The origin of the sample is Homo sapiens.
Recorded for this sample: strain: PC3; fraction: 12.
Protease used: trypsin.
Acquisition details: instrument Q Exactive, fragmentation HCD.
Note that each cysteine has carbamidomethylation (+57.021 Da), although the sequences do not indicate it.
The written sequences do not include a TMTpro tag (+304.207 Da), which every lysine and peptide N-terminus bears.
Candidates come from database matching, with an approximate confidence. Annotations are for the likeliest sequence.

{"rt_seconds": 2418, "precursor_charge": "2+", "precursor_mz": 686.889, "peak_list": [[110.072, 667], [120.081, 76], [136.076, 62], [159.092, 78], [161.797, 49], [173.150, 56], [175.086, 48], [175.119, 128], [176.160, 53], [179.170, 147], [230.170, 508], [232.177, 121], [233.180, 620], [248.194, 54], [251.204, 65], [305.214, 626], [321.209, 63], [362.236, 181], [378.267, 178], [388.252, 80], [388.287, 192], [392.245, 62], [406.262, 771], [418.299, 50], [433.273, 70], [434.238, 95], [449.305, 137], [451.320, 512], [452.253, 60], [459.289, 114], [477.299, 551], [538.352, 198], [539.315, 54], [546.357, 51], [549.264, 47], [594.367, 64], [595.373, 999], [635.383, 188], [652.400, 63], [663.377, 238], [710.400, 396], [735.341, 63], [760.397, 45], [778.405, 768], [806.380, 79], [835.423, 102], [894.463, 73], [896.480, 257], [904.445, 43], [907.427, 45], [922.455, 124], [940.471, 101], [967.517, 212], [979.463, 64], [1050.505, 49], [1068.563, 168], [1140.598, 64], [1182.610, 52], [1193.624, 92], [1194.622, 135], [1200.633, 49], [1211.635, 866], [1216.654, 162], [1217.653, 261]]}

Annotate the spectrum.
* 451.320 = y(1) +K
* 538.352 = y(2) +S
* 595.373 = y(3) +G
* 710.400 = y(4) +D
* 896.480 = y(5) +W
* 967.517 = y(6) +A
* 406.262 = b(1) +T
* 477.299 = b(2) +A
* 663.377 = b(3) +W
* 778.405 = b(4) +D
* 835.423 = b(5) +G
* 922.455 = b(6) +S
* 459.289 = b(2)-H2O
* 760.397 = b(4)-H2O
* 904.445 = b(6)-H2O
* 378.267 = a(1)
* 449.305 = a(2)
* 635.383 = a(3)
* 894.463 = a(6)
* 159.092 = Imm-W
* 305.214 = tag ion

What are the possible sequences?
TAWDGSK [0.99]

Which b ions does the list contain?
b1, b2, b3, b4, b5 and b6.

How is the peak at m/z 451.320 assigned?
The annotation at m/z 451.320 is y(1), which stands for the last residue (K), charge 1+.

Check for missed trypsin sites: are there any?
Zero.